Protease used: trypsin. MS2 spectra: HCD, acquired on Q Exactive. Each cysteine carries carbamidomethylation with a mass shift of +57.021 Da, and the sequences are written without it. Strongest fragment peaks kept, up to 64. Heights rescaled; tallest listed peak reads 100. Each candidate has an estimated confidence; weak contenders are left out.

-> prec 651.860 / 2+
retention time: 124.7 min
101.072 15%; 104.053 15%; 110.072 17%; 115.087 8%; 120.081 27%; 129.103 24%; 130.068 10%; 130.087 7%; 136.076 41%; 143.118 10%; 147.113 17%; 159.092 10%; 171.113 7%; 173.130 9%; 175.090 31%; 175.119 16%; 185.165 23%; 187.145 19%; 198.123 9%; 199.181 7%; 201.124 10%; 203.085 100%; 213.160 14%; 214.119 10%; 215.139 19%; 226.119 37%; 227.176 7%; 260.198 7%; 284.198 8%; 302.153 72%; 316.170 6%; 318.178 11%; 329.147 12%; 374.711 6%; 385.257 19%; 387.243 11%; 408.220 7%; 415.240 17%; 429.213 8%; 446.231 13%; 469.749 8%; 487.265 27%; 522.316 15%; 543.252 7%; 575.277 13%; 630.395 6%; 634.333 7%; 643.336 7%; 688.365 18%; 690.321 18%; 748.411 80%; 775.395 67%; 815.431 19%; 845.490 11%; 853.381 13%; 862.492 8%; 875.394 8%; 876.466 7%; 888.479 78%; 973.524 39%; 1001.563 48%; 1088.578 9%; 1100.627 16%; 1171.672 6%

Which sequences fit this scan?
{"MAVILSLEQGNK": 0.99}

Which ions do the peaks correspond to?
y1	147.113
y3	318.178
y4	446.231
y5	575.277
y6	688.365
y7	775.395
y8	888.479
y9	1001.563
y10	1100.627
y11	1171.672
b2	203.085
b3	302.153
b4	415.240
y1-H2O	129.103
y1-NH3	130.087
y4-NH3	429.213
a2	175.090
a4	387.243
precursor-NH3²⁺	643.336
internal-AV-CO	143.118
internal-AV	171.113
internal-LS-CO	173.130
internal-VI-CO	185.165
internal-IL-CO	199.181
internal-LS	201.124
internal-VI	213.160
internal-IL	227.176
internal-AVI	284.198
Q immonium	101.072
M immonium	104.053

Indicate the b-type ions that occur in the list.
b2, b3 and b4.

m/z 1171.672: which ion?
That's y11 at m/z 1171.672, in other words the last 11 residues (AVILSLEQGNK), charge 1+.

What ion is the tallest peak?
The peak at m/z 203.085 is the ion b2, which here means the first 2 residues (MA), charge 1+.

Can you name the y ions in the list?
y1, y3, y4, y5, y6, y7, y8, y9, y10 and y11.